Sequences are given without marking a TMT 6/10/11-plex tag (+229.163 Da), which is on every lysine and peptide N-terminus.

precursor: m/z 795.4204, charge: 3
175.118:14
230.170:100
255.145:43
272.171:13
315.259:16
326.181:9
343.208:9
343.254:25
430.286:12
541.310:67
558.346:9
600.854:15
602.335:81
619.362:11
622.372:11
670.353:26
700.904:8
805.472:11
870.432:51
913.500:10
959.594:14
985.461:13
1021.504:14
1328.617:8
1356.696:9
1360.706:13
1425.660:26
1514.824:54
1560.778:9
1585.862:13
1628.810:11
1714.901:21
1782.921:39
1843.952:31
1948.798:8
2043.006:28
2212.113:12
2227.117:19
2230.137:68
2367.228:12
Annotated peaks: 175.118: y1; 230.170: intact tag; 255.145: y2-NH3; 272.171: y2; 315.259: a1; 326.181: y3-NH3; 343.208: y3; 343.254: b1; 430.286: b2; 541.310: y5; 600.854: b8²⁺; 602.335: b4; 670.353: y6; 870.432: y8; 959.594: b5; 985.461: y9; 1021.504: y18²⁺; 1328.617: y13; 1425.660: y14; 1514.824: b11; 1585.862: b12; 1714.901: b13; 1782.921: y15; 1843.952: b14
Interpretation: ISGDKPSGAQDAEEPTAPR
How sure: 0.99
Alternatives: none in contention
Chemical formula: C95[13C]8H168N26[15N]2O36; Calculated monoisotopic mass: 2383.2385 Da; Error: +0.4 ppm; Matched intensity: 74%; Cleavages seen: 14 of 18; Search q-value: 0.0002; Order not shown by the fragments: G3-D4, S7-G8, A9-Q10, P15-T16

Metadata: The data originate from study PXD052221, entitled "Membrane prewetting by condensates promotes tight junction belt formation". Organism: Canis lupus familiaris. The sample: strain: MDCK-II. The protein sample was treated with trypsin for digestion. Run on Orbitrap Fusion Lumos.